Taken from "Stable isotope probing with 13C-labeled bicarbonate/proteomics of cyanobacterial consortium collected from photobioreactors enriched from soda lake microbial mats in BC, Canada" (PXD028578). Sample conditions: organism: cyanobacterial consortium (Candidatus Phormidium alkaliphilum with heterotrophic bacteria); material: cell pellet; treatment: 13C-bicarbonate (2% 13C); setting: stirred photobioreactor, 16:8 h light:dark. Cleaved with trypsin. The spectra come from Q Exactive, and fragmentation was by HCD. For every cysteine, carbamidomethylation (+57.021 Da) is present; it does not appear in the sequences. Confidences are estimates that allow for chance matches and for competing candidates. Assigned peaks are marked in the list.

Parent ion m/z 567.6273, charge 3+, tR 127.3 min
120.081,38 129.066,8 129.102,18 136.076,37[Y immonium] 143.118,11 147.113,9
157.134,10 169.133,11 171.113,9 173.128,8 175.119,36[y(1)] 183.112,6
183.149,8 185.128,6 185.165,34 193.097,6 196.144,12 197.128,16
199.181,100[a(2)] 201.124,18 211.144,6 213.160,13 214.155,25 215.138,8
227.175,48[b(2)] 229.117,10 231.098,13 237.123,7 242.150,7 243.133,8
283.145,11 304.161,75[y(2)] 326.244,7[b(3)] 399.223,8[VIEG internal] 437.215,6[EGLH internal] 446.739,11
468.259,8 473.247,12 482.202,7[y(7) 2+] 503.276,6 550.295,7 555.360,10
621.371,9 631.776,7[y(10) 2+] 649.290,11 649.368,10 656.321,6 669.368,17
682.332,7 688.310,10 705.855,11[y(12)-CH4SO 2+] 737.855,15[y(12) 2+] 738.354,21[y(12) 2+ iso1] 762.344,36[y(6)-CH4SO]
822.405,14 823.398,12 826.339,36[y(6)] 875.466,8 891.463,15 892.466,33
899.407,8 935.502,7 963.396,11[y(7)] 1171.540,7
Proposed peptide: IIVIEGLHPM(ox)YDER
Estimated confidence: 99%
Other possibilities: n/a
Modified residues: oxidation on M10; Calculated mass: 1699.8603 Da; Mass error: -0.2 ppm; Explained intensity: 45%; Bonds covered: 7 of 13; Order taken from the database: E5-L7, P9-D12